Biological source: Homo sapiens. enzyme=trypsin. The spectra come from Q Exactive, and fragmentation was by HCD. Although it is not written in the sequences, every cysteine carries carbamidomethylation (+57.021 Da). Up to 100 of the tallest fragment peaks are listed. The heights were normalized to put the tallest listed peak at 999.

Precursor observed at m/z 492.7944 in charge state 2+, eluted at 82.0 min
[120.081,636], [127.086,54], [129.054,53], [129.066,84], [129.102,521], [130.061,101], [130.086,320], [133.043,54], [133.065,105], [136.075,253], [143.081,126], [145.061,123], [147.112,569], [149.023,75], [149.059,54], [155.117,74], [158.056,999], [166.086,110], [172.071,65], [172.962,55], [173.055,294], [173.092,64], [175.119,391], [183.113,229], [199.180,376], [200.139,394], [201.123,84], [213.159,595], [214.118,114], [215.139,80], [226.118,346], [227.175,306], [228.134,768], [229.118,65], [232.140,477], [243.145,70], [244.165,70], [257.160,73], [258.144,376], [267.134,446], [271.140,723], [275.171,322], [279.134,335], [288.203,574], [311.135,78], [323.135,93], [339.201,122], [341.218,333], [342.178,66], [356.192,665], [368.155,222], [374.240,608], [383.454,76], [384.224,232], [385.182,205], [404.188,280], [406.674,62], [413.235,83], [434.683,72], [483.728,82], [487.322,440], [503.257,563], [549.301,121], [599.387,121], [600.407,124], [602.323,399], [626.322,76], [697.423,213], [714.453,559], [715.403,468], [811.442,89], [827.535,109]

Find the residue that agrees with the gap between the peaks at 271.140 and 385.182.
Delta = 114.042; match: asparagine (N) (residue mass 114.043).

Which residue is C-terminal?
It is lysine (K).

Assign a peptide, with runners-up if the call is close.
(carb)-NINLIVQK (90%)

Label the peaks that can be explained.
158.06 (b1), 271.14 (b2), 374.24 (y3), 147.11 (y1), 714.45 (y6), 129.10 (y1-H2O), 487.32 (y4), 258.14 (y2-NH3), 341.22 (int(INL)), 275.17 (y2), 130.09 (y1-NH3), 368.16 (b3-NH3), 697.42 (y6-NH3), 385.18 (b3), 600.41 (y5), 827.54 (y7), 130.06 (a1), 257.16 (y2-H2O), 243.15 (a2), 244.17 (y4++)

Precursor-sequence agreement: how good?
A theoretical m/z of 492.7955 puts the error at -2.2 ppm.

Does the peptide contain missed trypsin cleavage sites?
None were missed.

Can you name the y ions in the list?
y1, y2, y3, y4, y5, y6 and y7.

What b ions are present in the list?
b1, b2 and b3.